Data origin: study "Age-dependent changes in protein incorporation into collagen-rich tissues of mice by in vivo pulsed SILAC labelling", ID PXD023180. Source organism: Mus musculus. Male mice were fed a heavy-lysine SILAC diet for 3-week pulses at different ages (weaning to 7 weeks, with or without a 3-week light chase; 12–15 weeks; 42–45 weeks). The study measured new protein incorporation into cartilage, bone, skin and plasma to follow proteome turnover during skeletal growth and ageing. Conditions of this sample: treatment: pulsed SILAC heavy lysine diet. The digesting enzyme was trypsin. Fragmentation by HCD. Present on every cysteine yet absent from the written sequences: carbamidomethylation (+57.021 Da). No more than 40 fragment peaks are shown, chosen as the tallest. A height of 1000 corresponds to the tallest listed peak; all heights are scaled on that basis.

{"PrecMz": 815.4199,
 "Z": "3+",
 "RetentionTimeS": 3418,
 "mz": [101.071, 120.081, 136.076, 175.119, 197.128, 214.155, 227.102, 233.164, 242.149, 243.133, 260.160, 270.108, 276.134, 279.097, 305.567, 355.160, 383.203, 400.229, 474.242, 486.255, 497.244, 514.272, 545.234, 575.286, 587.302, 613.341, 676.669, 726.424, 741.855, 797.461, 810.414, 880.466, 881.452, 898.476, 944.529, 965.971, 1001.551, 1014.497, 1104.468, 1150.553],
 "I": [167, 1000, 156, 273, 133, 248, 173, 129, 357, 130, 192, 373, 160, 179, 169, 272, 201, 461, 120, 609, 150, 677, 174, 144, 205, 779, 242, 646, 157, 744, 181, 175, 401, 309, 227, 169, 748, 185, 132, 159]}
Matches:
  QLISTHFAPGDFQGFALVNPQR with an M+1 precursor (confidence 75%)
  QLISTHFAPGDFQ[Deamidated]GFALVNPQR (confidence 15%)
Either deamidation, or the instrument picked a heavier isotope.
Peak identities (top candidate):
imm(F): 120.081
y5: 613.341
y9: 1001.551
y7: 797.461
y4: 514.272
y6: 726.424
y3: 400.229
b8-NH3: 881.452
internal PGD: 270.108
b2: 242.149
b8: 898.476
y1: 175.119
a2: 214.155
y8: 944.529
y3-NH3: 383.203
b7-NH3: 810.414
b8-H2O: 880.466
internal PGDFQ: 545.234
a1: 101.071
internal FQ: 276.134
b11-NH3: 1150.553
b14-NH3^2: 741.855
y4-NH3: 497.244
b11-H2O^2: 575.286